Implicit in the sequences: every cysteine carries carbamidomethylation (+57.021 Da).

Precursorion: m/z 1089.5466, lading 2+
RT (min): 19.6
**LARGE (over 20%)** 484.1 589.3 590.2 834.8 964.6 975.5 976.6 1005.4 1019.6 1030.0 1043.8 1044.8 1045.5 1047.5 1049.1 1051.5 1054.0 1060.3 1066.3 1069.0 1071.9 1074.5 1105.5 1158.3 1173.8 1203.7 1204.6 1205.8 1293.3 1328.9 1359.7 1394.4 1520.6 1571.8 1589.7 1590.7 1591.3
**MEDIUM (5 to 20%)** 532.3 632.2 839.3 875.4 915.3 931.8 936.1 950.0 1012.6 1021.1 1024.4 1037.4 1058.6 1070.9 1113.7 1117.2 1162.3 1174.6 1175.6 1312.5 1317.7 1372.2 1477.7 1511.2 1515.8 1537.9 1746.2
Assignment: GIDFEVASGEVVCIIGPSGSGK - 90%
Mods: only the fixed ones; Elemental formula: C94H152N24O33S; Monoisotopic mass: 2177.0674 Da; Bond coverage: 6 of 21; Stretches of unproven order: G1-S8, G9-E10, C13-I15, P17-K22
Fragment assignments: 532.3 -> y6 | 589.3 -> y7 | 975.5 -> y10 | 1074.5 -> y11 | 1173.8 -> y12 | 1359.7 -> y14 | 1005.4 -> b10 | 1203.7 -> b12 | 1589.7 -> b15 | 1571.8 -> b15-H2O | 976.6 -> y10 13C | 1174.6 -> y12 13C | 1590.7 -> b15 13C

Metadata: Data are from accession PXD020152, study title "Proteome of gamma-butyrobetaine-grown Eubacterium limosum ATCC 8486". Biological source: Eubacterium limosum. Experimental condition: strain: ATCC 8486; genome: CP019962.1; material: cells; treatment: gamma-butyrobetaine as growth substrate; dose: 50 mM; medium: defined anaerobic low salt medium. Protease used: trypsin. Recorded on Orbitrap Fusion. The fragment scans are low resolution (about ±0.5 m/z).